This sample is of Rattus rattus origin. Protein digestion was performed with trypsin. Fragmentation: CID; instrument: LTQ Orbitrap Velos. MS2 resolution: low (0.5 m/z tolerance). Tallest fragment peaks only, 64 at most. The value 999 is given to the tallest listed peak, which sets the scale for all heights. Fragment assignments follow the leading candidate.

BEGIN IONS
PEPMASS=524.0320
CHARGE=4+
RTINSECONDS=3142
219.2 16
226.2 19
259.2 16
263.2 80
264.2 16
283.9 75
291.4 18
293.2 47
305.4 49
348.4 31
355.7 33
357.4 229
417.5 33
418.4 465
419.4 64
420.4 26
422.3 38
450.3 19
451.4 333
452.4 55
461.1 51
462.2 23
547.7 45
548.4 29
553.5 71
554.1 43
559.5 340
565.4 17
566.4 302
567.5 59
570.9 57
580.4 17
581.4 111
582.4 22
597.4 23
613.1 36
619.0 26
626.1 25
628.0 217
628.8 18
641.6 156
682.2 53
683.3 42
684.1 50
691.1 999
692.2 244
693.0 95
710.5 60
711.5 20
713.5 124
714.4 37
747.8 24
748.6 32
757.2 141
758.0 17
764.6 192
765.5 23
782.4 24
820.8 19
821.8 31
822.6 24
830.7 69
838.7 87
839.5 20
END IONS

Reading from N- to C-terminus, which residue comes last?
Lysine, written K.

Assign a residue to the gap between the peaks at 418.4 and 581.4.
Spacing 163.0 -> tyrosine (Y), residue mass 163.1.

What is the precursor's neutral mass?
By the relation M = (m/z − 1.00728) × 4, M is 2092.099 Da.

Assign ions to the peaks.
{"y1 +K[iTRAQ8plex]": 451.4, "y2 +D": 566.4, "y3 +F": 713.5, "y3²⁺": 357.4, "y7²⁺": 570.9, "y8²⁺ +N": 628.0, "y10²⁺ +EE": 757.2, "y11²⁺ +Y": 838.7, "y11³⁺": 559.5, "b1 +[iTRAQ8plex]-I": 418.4, "b2 +Y": 581.4, "b3 +E": 710.5, "b8²⁺": 641.6, "b9²⁺ +V": 691.1, "b10²⁺ +F": 764.6, "a2": 553.5, "b1 13C": 419.4, "y1 13C": 452.4, "y2 13C": 567.5, "b2 13C": 582.4, "b3 13C": 711.5, "y3 13C": 714.4}

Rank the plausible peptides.
  [iTRAQ8plex]-IYEENDRGVFDK[iTRAQ8plex] | very high